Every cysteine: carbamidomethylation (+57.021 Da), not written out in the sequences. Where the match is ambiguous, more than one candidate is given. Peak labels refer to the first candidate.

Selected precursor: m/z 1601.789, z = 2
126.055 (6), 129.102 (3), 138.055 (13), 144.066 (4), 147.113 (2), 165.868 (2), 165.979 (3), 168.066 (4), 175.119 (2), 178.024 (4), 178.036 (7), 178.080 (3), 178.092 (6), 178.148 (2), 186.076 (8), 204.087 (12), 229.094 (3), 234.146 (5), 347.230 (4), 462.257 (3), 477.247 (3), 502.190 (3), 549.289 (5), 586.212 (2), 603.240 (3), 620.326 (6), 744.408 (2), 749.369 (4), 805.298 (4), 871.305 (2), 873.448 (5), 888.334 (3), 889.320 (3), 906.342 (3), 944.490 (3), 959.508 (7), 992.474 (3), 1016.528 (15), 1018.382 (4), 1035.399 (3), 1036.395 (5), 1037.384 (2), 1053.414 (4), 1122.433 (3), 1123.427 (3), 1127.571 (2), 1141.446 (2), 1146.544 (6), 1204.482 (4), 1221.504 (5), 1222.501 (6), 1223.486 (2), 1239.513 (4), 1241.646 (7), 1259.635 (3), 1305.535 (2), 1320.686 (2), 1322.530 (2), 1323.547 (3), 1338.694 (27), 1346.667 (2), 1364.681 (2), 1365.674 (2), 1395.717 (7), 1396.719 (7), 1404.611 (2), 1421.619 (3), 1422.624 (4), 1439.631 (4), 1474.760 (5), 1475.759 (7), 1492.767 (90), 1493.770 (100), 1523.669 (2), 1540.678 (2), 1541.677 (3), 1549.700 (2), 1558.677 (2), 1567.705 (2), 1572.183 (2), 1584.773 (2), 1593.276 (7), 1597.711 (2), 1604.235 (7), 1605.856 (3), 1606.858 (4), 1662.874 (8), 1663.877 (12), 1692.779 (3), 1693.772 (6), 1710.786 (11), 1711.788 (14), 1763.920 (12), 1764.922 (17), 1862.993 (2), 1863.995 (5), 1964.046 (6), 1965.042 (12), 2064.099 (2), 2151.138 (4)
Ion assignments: 147.113 (y1), 234.146 (y2), 347.230 (y3), 462.257 (y4), 549.289 (y5), 620.326 (y6), 749.369 (y7), 959.508 (y9), 1016.528 (y10), 1241.646 (y12), 1338.694 (y13), 1395.717 (y14), 1492.767 (y15), 1605.856 (y16), 1662.874 (y17), 1763.920 (y18), 1862.993 (y19), 1964.046 (y20), 229.094 (b2), 502.190 (b5), 603.240 (b6), 805.298 (b8), 906.342 (b9), 1053.414 (b10), 1239.513 (b12), 1439.631 (b14), 1540.678 (b15), 1597.711 (b16), 1710.786 (b17), 129.102 (y1-H2O), 1127.571 (y11-NH3), 1320.686 (y13-H2O), 1474.760 (y15-H2O), 586.212 (b6-NH3), 888.334 (b9-H2O), 889.320 (b9-NH3), 1035.399 (b10-H2O), 1036.395 (b10-NH3), 1122.433 (b11-H2O), 1123.427 (b11-NH3), 1221.504 (b12-H2O), 1323.547 (b13-NH3), 1421.619 (b14-H2O), 1692.779 (b17-H2O), 1693.772 (b17-NH3), 1593.276 (precursor-NH3²⁺), 477.247 (internal PGPPQ), 1222.501 (b12-H2O isotope), 1396.719 (y14 isotope), 1422.624 (b14-H2O isotope), 1475.759 (y15-H2O isotope), 1493.770 (y15 isotope), 1541.677 (b15 isotope), 1606.858 (y16 isotope), 1663.877 (y17 isotope), 1711.788 (b17 isotope), 1764.922 (y18 isotope), 1863.995 (y19 isotope), 1965.042 (y20 isotope)
Best candidate: NNSGETSDTFSVTVTGLPGPPQGPLEASDISK
Chance of being right: 99%
Competing matches: nothing close
Modifications: none | Elemental formula: C136H216N36O53 | Theoretical neutral mass: 3201.5313 Da | Cleavages seen: 24 of 31 | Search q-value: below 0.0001 | Order taken from the database: S3-E5, S7-D8, S11-V12, P21-Q22, P24-L25

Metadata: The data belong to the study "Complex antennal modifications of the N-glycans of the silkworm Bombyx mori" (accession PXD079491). The sample analysed here came from Bombyx mori. Silkworm proteins, HILIC-enriched and trypsin-digested in solution (or gel bands in-gel digested), run on an Ultimate 3000 nano-HPLC with PepMap precolumn and a Q Exactive HF by LC-MS/MS. The sample: extract: HILIC glycopeptide enrichment, trypsin in-solution digest. Digestion protease: trypsin. Precursors were fragmented using HCD; instrument: Q Exactive HF.